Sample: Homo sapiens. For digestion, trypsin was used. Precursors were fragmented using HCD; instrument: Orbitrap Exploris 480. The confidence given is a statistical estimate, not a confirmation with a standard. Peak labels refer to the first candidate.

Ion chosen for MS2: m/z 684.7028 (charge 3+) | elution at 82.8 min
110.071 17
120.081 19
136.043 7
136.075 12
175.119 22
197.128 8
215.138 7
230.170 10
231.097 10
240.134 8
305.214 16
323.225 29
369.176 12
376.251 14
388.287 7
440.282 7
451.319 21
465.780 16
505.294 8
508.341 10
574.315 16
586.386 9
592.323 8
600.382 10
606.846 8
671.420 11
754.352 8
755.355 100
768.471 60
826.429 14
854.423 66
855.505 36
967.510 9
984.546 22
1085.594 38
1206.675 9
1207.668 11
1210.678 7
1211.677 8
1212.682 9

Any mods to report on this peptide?
Yes, list a TMTpro tag on the N-terminus and dioxidation on M4.

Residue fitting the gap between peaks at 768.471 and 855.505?
They sit 87.034 apart, and that matches serine (S) (residue mass 87.032).

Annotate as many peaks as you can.
175.12: y(1), 600.38: y(5), 671.42: y(6), 768.47: y(7), 855.51: y(8), 984.55: y(9), 1085.59: y(10), 505.29: b(2), 592.32: b(3), 755.36: b(4), 854.42: b(5), 967.51: b(6), 574.32: b(3)-H2O, 826.43: a(5), 197.13: int. IT-H2O, 215.14: int. IT, 231.10: int. TE, 240.13: int. PAA, 305.21: whole tag

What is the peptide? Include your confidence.
(+304.21)-EASM(+31.99)VITESPAALQLR (confidence 0.90)

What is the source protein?
Stomatin (STOM, P27105), residues 236 to 251.

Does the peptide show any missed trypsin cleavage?
Zero missed sites.

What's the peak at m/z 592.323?
The ion observed at m/z 592.323 is b(3). It represents the first 3 residues (EAS), charge 1+.

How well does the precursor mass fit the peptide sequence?
The m/z calculates to 684.7037, so the error is -1.4 ppm.